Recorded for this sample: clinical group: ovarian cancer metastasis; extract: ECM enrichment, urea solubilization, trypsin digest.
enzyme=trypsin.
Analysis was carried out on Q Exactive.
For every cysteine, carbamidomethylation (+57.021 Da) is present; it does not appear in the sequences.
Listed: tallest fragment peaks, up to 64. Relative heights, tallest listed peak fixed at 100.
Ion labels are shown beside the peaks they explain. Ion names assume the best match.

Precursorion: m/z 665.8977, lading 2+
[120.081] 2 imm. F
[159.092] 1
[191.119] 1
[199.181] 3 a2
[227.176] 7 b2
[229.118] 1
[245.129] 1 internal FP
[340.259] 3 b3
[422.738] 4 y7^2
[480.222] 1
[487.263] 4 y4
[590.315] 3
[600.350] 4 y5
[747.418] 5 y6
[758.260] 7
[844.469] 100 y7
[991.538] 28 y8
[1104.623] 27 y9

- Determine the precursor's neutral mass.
  With 1.00728 as the proton mass, (m/z − 1.00728) × 2 = 1329.781 Da.

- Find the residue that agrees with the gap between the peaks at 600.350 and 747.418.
  Measured gap 147.068 versus residue mass 147.068: a match to phenylalanine (F).

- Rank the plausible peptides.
  - LLLFPFLSPQR (confidence 99%)

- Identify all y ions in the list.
  y4, y5, y6, y7, y8 and y9.